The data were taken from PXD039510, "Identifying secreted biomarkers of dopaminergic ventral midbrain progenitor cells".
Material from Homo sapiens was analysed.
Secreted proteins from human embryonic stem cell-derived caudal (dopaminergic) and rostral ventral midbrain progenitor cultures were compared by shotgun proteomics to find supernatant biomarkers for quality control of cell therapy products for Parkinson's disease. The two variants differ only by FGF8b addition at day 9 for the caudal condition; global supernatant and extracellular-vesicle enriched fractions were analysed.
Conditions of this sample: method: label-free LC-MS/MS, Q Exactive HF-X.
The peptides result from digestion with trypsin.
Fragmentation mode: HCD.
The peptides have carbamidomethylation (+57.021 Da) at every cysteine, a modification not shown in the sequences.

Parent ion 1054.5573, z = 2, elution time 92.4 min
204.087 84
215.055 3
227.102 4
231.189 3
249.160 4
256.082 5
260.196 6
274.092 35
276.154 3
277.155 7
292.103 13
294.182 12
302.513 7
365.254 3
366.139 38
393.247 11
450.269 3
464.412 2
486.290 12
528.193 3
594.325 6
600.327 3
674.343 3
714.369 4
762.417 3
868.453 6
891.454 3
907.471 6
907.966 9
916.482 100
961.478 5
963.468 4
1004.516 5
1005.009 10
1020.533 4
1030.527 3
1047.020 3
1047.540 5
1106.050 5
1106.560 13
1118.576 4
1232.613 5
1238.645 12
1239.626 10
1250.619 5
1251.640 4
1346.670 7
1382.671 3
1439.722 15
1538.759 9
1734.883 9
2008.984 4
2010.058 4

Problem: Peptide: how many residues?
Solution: 20 residues long.

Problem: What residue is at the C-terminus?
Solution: K (lysine).

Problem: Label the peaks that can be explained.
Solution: y2 +LK at 260.196, y4 +PE at 486.290, y5 +N at 600.327, y6 +N at 714.369, y11 at 1238.645, y13 +GS at 1382.671, y14 +G at 1439.722, y15 +V at 1538.759, y17 +PV at 1734.883, y18++ +P at 916.482, b2 +YL at 277.155, y18-H2O++ at 907.471, y18-NH3++ at 907.966, b11-H2O at 1020.533, a2 at 249.160, PPV internal at 294.182, PPVV internal at 393.247, PPVVG internal at 450.269

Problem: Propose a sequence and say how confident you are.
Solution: YLPPVVGGSPAEQVNNPELK 99%

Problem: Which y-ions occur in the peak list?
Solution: y2, y4, y5, y6, y11, y13, y14, y15, y17 and y18.

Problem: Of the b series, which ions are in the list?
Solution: b2.

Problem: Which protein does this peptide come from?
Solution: Glypican-2 (GPC2, Q8N158), residues 438 to 457.